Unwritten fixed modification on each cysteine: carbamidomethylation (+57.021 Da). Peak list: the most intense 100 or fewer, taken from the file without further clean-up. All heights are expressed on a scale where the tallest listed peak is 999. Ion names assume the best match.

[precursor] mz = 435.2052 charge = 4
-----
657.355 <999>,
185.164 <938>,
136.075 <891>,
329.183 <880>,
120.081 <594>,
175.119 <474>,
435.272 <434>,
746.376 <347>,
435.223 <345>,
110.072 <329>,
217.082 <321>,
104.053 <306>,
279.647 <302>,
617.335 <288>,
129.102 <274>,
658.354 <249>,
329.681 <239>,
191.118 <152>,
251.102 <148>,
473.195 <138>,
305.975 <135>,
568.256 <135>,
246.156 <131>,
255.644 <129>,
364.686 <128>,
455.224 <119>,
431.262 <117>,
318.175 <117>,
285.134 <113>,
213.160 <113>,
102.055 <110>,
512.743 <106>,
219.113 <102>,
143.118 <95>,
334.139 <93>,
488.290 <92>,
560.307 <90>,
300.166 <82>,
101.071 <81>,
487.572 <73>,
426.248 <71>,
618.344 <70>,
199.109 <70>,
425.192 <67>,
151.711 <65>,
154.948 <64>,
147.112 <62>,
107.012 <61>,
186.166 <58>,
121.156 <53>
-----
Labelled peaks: 175.119 is y1 +R, 246.156 is y2 +A, 488.290 is y4 +NK, 617.335 is y5 +E, 746.376 is y6 +E, 455.224 is y7^2 +Y, 512.743 is y8^2 +D, 473.195 is b4, 300.166 is y5-18^2, 364.686 is y6-18^2, 568.256 is y9-17^2, 285.134 is internal FH, 101.071 is immonium Q, 102.055 is immonium E, 104.053 is immonium M, 110.072 is immonium H, 120.081 is immonium F, 136.075 is immonium Y, 618.344 is y5 isotope
What it could be: {"MFHGIQDYEENKAR": "99%"}
PTMs: none | Molecular formula: C75H112N22O24S | Mass error: -1.4 ppm | Intensity explained: 40% | Bonds covered: 8 of 13 | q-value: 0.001 | Source protein: Phytanoyl-CoA dioxygenase, peroxisomal (PHYH, O14832) | Protein's organism: Homo sapiens | Precursor neutral mass: 1736.792 Da | Order not fixed by the main ion series: M1-G4, I5-Q6, N11-K12

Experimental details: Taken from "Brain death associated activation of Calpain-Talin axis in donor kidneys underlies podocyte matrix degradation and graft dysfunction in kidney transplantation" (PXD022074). Species sampled: Homo sapiens. Sample conditions: run type: fraction series; material: kidney cortex biopsy, pooled; fraction: gel slice 16. The peptides result from digestion with trypsin. The spectra were recorded on Q Exactive HF.